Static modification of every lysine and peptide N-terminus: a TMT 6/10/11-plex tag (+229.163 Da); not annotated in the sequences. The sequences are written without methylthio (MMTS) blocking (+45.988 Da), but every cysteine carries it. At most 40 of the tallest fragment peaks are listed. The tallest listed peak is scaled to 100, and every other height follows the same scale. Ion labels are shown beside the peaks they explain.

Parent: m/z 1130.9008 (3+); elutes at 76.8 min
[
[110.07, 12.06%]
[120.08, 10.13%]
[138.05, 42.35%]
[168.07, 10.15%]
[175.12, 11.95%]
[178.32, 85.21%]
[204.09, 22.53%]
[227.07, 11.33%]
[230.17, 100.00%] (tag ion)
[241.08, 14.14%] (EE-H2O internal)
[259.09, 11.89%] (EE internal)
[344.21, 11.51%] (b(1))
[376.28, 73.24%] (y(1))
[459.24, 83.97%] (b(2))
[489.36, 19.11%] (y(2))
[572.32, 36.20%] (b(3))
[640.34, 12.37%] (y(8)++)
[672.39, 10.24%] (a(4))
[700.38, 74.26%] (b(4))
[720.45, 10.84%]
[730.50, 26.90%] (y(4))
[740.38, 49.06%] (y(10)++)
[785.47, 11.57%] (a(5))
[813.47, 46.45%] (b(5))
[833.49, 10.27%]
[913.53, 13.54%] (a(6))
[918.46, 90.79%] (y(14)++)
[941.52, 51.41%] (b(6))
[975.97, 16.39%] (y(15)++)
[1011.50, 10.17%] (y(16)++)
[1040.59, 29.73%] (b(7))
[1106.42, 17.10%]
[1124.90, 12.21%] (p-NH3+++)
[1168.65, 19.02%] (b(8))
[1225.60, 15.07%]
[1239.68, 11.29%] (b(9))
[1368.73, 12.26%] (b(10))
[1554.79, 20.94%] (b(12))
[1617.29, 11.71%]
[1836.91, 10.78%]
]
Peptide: NDLQLQVQAEADGLADAEERCDQLIK selected as M+1
Posterior probability: 0.90
PTMs: only the fixed ones
Monoisotopic mass: 3388.7008 Da
Bonds covered: 17 of 25
From protein: Myosin-4 (Myh4, Q5SX39)
Protein's organism: Mus musculus
Precursor neutral mass: 3389.681 Da (M+1 peak)

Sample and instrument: Sample from Mus musculus. Recorded for this sample: strain: C57BL/6J; material: quadriceps muscle; extract: TiO2 phosphopeptide enrichment (acetyl-lysine flow-through); sex: female; mixed groups: young, aged, aged + Corylin, pooled reference. Proteins were proteolysed with trypsin. Measured on Orbitrap Fusion Lumos.